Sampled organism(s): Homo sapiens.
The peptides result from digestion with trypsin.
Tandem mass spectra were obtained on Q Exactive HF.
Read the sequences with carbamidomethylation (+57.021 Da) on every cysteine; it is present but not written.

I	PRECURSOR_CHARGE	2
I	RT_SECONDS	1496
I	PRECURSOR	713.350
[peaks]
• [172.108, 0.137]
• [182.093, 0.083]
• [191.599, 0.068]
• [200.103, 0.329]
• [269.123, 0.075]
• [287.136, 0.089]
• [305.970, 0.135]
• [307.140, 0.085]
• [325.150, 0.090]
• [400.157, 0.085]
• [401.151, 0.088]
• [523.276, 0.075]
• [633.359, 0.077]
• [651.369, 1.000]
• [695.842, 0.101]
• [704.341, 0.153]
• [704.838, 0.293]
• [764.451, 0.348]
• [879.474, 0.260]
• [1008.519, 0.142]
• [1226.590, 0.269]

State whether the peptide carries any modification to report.
No, nothing to report.

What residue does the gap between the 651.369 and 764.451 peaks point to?
gap=113.082; residue=leucine or isoleucine (L/I); residue mass=113.084

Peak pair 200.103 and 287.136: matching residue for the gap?
gap=87.033; residue=serine (S); residue mass=87.032

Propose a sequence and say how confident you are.
QASMEDIPGRGHK (99%)

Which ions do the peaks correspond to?
172.11 = a2, 182.09 = b2-H2O, 200.10 = b2, 269.12 = b3-H2O, 287.14 = b3, 400.16 = b4-H2O, 401.15 = b4-NH3, 651.37 = y6, 704.34 = parent-H2O^2, 704.84 = parent-NH3^2, 764.45 = y7, 879.47 = y8, 1008.52 = y9, 1226.59 = y11

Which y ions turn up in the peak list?
y6, y7, y8, y9 and y11.

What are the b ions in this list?
b2 and b3.

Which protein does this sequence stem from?
Latexin (LXN, Q9BS40), residues 39 to 51.

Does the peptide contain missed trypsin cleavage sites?
No cut occurred after R10, so the count is 1.